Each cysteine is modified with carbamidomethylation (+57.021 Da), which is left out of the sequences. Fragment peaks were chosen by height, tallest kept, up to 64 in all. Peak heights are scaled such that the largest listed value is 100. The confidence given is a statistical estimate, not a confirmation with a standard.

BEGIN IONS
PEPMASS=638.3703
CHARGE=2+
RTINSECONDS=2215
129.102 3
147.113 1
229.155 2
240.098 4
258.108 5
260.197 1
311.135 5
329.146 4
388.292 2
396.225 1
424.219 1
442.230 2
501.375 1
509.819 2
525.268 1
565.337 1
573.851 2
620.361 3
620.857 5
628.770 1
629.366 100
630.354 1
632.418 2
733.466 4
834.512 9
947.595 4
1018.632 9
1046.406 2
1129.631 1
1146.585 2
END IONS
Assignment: EQALTTMIKLK (very strong)
Modifications: none
Formula: C56H102N14O17S
Monoisotopic mass: 1274.7268 Da
Share of listed intensity explained: 91%
Neutral mass: 1274.726 Da
Residues the ladder does not order: none
Ion assignments: 129.10 y(1)-H2O | 147.11 y(1) | 240.10 b(2)-H2O | 258.11 b(2) | 260.20 y(2) | 311.14 b(3)-H2O | 329.15 b(3) | 388.29 y(3) | 424.22 b(4)-H2O | 442.23 b(4) | 501.38 y(4) | 509.82 y(9)²⁺ | 525.27 b(5)-H2O | 565.34 y(10)-NH3²⁺ | 573.85 y(10)²⁺ | 629.37 prec-H2O²⁺ | 632.42 y(5) | 733.47 y(6) | 834.51 y(7) | 947.60 y(8) | 1018.63 y(9) | 1129.63 b(10)

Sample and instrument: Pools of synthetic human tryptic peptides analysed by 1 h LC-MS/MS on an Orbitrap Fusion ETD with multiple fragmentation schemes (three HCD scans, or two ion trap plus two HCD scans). Sample conditions: run type: standard. Fragmentation used: HCD. The peptides are synthetic standards.